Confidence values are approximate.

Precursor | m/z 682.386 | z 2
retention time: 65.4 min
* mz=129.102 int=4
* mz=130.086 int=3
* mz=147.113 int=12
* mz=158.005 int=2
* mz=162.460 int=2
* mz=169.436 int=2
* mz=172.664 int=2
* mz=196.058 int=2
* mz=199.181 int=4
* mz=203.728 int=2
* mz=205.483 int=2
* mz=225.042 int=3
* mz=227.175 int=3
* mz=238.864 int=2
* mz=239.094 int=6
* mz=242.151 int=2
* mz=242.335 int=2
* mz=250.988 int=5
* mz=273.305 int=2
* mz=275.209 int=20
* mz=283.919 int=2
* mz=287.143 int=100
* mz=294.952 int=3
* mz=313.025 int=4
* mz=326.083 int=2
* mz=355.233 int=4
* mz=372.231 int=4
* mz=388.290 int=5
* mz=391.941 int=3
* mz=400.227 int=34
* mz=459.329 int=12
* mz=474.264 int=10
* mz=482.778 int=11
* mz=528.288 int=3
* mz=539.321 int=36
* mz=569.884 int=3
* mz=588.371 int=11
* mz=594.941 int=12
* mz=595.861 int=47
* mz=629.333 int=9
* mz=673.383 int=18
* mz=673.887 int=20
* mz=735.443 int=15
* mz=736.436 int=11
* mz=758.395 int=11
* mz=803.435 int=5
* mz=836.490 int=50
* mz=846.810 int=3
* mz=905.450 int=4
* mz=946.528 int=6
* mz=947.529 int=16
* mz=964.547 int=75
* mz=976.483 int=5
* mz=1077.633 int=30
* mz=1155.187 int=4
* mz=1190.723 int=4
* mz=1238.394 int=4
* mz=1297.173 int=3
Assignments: y1 +K at 147.11, y2 +K at 275.21, y3 +I at 388.29, y4 +A at 459.33, y5 +E at 588.37, y6 +F at 735.44, y7 +T at 836.49, y8 +Q at 964.55, y8 2+ at 482.78, y9 +L at 1077.63, y9 2+ at 539.32, y10 +L at 1190.72, y10 2+ at 595.86, b2 +[+42.0106]-ML at 287.14, b3 +L at 400.23, b4 +Q at 528.29, b5 +T at 629.33, b7 +FE at 905.45, b8 +A at 976.48, y1-H2O at 129.10, y1-NH3 at 130.09, y8-H2O at 946.53, y8-NH3 at 947.53, y8-NH3 2+ at 474.26, b6-H2O at 758.40, a3 at 372.23, precursor-H2O 2+ at 673.38, LL-CO internal at 199.18, LL internal at 227.18, LQ internal at 242.15, LLQ internal at 355.23, precursor-H2O 2+ isotope at 673.89
Best hit: [+42.0106]-MLLQTFEAIKK
How sure: high, 99%
Chemical formula: C63H106N14O17S; Cleavages seen: 10 of 10; From protein: Coiled-coil domain-containing protein 172 (CCDC172, P0C7W6); Protein's organism: Homo sapiens

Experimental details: The material is from Homo sapiens. Spectra were acquired by HCD fragmentation.